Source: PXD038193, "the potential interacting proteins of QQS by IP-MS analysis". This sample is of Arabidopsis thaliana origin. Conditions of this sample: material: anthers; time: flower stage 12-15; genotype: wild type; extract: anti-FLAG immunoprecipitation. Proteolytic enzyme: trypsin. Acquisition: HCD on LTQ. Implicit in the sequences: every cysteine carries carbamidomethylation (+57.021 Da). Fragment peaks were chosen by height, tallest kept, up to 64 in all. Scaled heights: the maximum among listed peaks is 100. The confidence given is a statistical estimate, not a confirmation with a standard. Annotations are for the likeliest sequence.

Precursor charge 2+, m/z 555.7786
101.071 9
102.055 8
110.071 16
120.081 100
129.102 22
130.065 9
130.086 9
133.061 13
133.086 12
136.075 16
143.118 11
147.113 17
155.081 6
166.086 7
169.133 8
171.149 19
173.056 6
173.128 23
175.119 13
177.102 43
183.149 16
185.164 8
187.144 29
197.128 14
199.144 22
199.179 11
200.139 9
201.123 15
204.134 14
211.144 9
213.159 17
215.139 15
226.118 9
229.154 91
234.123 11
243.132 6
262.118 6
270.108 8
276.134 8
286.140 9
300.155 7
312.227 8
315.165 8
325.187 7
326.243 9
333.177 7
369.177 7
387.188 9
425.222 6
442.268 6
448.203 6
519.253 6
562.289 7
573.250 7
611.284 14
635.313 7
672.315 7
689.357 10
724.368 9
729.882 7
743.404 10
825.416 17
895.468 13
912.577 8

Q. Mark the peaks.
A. {"102.055": "Imm-E", "120.081": "Imm-F", "129.102": "y1-H2O", "130.086": "y1-NH3", "147.113": "y1", "173.056": "b2", "286.140": "b3", "300.155": "internal LGE", "369.177": "b4-H2O", "387.188": "b4", "425.222": "y3", "611.284": "y5", "724.368": "y6", "825.416": "y7"}

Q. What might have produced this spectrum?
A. DGLTLGEFMK (secure, 99%)

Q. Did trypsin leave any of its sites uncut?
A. No site was missed.